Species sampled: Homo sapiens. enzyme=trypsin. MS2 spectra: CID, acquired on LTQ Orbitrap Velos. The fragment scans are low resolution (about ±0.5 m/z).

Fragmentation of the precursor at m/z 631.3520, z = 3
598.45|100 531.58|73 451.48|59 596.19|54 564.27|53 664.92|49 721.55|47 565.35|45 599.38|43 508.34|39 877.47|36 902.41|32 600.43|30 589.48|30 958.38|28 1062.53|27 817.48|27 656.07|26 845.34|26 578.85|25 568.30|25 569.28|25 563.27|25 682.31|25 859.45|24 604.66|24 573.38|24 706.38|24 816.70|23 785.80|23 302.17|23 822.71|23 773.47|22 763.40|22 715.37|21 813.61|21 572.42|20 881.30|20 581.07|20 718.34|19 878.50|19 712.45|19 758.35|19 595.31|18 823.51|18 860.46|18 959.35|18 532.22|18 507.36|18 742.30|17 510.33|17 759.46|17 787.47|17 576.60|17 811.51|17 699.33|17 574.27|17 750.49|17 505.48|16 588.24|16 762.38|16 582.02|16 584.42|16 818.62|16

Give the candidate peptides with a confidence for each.
1) R[+6.0201]PHGDIYGINQALGATAK[+4.0251] - very strong

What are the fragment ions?
y6+ at 564.27 | y8+ at 763.40 | y9+ at 877.47 | b6+ at 682.31 | b7+ at 845.34 | b8+ at 902.41 | b9++ at 508.34 | b12++ at 664.92 | b13++ at 721.55 | b13-H2O++ at 712.45 | y9+ isotope at 878.50

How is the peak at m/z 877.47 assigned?
The ion at m/z 877.47 is y9+, corresponding to the last 9 residues (NQALGATAK), charge 1+.

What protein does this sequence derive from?
Diacylglycerol kinase alpha (DGKA, P23743), residues 617 to 634.

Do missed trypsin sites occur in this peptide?
No missed cleavages.